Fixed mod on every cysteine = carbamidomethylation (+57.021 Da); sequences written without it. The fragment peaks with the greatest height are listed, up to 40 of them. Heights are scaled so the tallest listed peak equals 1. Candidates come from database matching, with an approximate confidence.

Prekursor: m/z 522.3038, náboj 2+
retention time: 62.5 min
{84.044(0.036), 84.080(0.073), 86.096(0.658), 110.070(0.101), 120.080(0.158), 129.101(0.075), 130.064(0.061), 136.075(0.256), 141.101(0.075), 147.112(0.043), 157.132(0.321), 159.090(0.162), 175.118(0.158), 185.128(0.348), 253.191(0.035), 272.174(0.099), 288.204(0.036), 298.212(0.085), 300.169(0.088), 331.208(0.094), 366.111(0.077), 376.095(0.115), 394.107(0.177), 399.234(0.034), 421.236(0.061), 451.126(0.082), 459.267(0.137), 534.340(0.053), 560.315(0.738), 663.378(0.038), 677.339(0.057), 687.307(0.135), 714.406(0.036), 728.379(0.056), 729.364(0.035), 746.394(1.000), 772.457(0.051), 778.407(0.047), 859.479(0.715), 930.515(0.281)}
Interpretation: LALWTQGVR
Assignment confidence: confident
Elemental formula: C48H78N14O12 | Error: +0.7 ppm | Intensity explained: 74% | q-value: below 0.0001 | Protein match: MORN repeat-containing protein (TGME49_207830, A0A125YVG8) | Taxon: Toxoplasma gondii | Measured neutral mass: 1042.593 Da
Peak labels:
{84.044(0.036) "Imm-Q-NH3", 84.080(0.073) "none", 86.096(0.658) "Imm-L/I", 110.070(0.101) "none", 120.080(0.158) "none", 129.101(0.075) "none", 130.064(0.061) "none", 136.075(0.256) "none", 141.101(0.075) "none", 147.112(0.043) "none", 157.132(0.321) "a2", 159.090(0.162) "Imm-W", 175.118(0.158) "y1", 185.128(0.348) "b2", 253.191(0.035) "none", 272.174(0.099) "internal LW-CO", 288.204(0.036) "none", 298.212(0.085) "b3", 300.169(0.088) "internal LW", 331.208(0.094) "y3", 366.111(0.077) "none", 376.095(0.115) "none", 394.107(0.177) "none", 399.234(0.034) "none", 421.236(0.061) "y7-H2O^2", 451.126(0.082) "none", 459.267(0.137) "y4", 534.340(0.053) "none", 560.315(0.738) "y5", 663.378(0.038) "none", 677.339(0.057) "none", 687.307(0.135) "none", 714.406(0.036) "none", 728.379(0.056) "y6-H2O", 729.364(0.035) "y6-NH3", 746.394(1.000) "y6", 772.457(0.051) "none", 778.407(0.047) "none", 859.479(0.715) "y7", 930.515(0.281) "y8"}

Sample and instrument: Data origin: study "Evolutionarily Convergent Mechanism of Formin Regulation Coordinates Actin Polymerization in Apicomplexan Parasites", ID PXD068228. The sample derives from Toxoplasma gondii ME49. Conditions of this sample: strain: ME49; extract: in-gel tryptic digest. Cleavage enzyme: trypsin. Measurements were performed with Orbitrap Eclipse as the instrument.